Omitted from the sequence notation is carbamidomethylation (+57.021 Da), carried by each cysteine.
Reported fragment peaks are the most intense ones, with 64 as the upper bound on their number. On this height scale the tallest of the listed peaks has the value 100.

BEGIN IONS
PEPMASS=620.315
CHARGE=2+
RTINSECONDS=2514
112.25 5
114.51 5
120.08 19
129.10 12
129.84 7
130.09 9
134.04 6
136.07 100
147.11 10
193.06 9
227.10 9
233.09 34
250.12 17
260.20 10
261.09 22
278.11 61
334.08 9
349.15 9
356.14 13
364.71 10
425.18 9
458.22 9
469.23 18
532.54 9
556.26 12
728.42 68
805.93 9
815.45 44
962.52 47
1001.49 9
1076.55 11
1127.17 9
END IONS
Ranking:
* YNFSPEEILK	high, 99%
PTMs: none
Formula: C58H86N12O18
Calculated monoisotopic mass: 1238.6183 Da
Intensity explained: 79%
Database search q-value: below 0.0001
Measured neutral mass: 1238.615 Da
Assignments: 120.08 immonium F | 129.10 y1-H2O | 130.09 y1-NH3 | 136.07 immonium Y | 147.11 y1 | 227.10 PE internal | 250.12 a2 | 260.20 y2 | 261.09 b2-NH3 | 278.11 b2 | 349.15 NFS internal | 356.14 PEE internal | 364.71 y6 2+ | 425.18 b3 | 469.23 PEEI internal | 728.42 y6 | 815.45 y7 | 962.52 y8 | 1076.55 y9

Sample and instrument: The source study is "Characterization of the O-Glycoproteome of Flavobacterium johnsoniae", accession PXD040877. Taxonomy: Flavobacterium johnsoniae UW101. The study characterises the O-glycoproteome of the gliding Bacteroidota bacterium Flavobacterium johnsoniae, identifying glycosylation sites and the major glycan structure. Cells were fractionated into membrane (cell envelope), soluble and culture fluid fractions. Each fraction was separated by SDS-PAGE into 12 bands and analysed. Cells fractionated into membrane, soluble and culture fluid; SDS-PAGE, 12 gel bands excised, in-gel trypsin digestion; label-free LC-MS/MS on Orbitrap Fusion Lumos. Recorded for this sample: strain: UW101; extract: SDS-PAGE gel bands, trypsin digest. Cleavage enzyme: trypsin. The instrument was Orbitrap Fusion Lumos.